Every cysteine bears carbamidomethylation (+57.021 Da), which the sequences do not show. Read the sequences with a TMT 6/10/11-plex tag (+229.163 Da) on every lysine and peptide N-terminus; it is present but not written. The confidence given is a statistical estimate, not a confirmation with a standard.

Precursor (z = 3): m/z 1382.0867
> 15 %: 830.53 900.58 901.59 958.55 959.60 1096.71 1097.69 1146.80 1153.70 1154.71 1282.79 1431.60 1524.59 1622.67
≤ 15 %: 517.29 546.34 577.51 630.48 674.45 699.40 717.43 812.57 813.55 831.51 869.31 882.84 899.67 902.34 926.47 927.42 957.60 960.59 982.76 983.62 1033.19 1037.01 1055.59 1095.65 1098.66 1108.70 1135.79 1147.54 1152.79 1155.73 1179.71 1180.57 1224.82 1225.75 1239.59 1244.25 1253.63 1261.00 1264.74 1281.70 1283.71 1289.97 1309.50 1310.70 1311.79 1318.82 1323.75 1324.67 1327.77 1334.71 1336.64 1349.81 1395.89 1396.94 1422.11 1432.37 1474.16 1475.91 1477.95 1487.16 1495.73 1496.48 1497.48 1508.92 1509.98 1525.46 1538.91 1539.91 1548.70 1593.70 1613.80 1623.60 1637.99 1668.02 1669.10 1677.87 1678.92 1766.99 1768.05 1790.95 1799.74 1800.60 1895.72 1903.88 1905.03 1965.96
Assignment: ATDLSIQPPSADLEVQAVQVDVELLEGPVPEGAGLK isolated at M+1
Conf.: 85%
Alternative assignments: other [15%]
Theoretical neutral mass: 4142.2404 Da | Share of listed intensity explained: 78% | Protein match: Protein AHNAK2 (AHNAK2, Q8IVF2) | Organism: Homo sapiens | Order taken from the database: A1-D3, S10-A11, D12-L13, Q16-V18, Q19-V20, D21-V22, P28-V29, P30-E31, G32-A33, G34-K36
Annotation:
546.34,y3+ +GLK
674.45,y5+ +GA
900.58,y7+ +PE
1096.71,y9+ +PV
1153.70,y10+ +G
1282.79,y11+ +E
1395.89,y12+ +L
1508.92,y13+ +L
1637.99,y14+ +E
1496.48,y27++
1593.70,y29++ +PP
517.29,b3+ +ATD
630.48,b4+ +L
717.43,b5+ +S
830.53,b6+ +I
958.55,b7+ +Q
1055.59,b8+ +P
1152.79,b9+ +P
1310.70,b11+ +SA
1538.91,b13+ +DL
1668.02,b14+ +E
1766.99,b15+ +V
1033.19,b18++ +QAV
1146.80,b20++ +QV
1431.60,b25++
1524.59,b27++ +EG
1622.67,b29++ +PV
1264.74,y11-H2O+
699.40,b5-H2O+
831.51,b6+ 13C
901.59,y7+ 13C
959.60,b7+ 13C
1097.69,y9+ 13C
1154.71,y10+ 13C
1283.71,y11+ 13C
1311.79,b11+ 13C
1396.94,y12+ 13C
1509.98,y13+ 13C
1539.91,b13+ 13C
1669.10,b14+ 13C
1768.05,b15+ 13C

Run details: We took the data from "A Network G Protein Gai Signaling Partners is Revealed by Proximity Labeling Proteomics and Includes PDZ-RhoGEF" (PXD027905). The sample derives from Homo sapiens. Digested with trypsin. Measured on Orbitrap Fusion (CID). Low-resolution MS/MS; allow 0.5 m/z on fragment masses.